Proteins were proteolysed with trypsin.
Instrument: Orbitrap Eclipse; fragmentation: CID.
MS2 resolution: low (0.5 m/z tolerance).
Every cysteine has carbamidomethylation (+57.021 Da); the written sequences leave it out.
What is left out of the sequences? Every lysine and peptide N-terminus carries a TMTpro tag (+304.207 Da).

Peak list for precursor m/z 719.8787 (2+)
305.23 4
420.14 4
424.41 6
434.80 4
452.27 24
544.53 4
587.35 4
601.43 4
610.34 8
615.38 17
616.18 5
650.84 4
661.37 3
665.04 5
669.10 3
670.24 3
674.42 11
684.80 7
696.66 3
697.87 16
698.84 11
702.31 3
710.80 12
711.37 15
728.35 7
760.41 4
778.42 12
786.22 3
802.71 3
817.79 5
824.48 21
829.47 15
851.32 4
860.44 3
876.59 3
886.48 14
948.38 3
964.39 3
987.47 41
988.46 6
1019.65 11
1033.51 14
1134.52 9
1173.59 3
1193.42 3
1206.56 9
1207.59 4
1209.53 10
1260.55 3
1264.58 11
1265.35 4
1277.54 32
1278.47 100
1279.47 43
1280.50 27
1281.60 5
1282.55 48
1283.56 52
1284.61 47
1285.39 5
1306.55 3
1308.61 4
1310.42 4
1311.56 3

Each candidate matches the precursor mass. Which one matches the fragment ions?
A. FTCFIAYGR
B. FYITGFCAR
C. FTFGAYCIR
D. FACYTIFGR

Option B.

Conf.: 99%
Explained peaks:
ion	m/z
a1	424.41
b1	452.27
a2	587.35
y5	610.34
b2	615.38
precursor-H2O^2+	710.80
y6	711.37
b3	728.35
y7	824.48
b4	829.47
b5	886.48
y8	987.47
y8 13C	988.46
b6	1033.51
b8	1264.58